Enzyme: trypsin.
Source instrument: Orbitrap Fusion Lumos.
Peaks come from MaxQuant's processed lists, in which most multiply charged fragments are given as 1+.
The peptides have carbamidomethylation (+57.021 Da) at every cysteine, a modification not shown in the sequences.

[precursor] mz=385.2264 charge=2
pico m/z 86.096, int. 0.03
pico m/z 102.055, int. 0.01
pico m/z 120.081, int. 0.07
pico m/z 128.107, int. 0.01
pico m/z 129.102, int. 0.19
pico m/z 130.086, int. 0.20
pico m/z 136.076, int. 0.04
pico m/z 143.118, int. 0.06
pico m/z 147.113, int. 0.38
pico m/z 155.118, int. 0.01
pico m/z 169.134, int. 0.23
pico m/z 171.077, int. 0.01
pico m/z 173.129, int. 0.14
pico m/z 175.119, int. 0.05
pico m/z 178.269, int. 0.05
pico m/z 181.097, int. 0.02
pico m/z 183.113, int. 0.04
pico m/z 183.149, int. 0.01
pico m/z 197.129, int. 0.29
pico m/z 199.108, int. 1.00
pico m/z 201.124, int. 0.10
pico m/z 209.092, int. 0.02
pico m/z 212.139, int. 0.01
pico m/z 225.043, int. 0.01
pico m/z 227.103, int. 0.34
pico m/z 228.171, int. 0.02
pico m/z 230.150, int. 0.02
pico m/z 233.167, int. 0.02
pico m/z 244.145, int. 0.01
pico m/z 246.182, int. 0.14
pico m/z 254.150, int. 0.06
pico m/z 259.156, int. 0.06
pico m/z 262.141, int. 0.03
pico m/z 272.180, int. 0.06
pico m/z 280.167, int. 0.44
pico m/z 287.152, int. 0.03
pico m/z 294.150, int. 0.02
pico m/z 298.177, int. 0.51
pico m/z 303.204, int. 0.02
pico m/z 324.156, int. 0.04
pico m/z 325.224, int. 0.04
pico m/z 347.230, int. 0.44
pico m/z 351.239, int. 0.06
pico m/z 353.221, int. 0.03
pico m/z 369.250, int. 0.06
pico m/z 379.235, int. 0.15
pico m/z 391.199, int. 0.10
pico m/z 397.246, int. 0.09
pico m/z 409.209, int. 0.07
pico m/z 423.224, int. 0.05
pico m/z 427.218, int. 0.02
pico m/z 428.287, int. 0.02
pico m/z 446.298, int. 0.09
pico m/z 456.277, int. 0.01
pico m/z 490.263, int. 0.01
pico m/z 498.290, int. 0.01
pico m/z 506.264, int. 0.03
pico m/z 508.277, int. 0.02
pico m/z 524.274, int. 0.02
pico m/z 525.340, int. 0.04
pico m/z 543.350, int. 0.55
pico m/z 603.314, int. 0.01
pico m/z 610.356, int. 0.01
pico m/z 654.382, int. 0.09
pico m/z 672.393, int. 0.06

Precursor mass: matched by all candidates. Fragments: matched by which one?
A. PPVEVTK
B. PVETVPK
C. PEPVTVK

PEPVTVK, labeled C.

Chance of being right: 0.99
Ions assigned: imm(E) = 102.055 | y1-H2O = 129.102 | y1-NH3 = 130.086 | y1 = 147.113 | int PV-CO = 169.134 | int VT-CO = 173.129 | int VT-H2O = 183.113 | int PV = 197.129 | a2 = 199.108 | int VT = 201.124 | b2-H2O = 209.092 | b2 = 227.103 | y2-H2O = 228.171 | y2 = 246.182 | y5++ = 272.180 | int PVT-H2O = 280.167 | int PVT = 298.177 | b3 = 324.156 | y3 = 347.230 | int PVTV = 397.246 | b4 = 423.224 | int EPVT = 427.218 | y4-H2O = 428.287 | y4 = 446.298 | b5-H2O = 506.264 | b5 = 524.274 | y5-H2O = 525.340 | y5 = 543.350 | y6-H2O = 654.382 | y6 = 672.393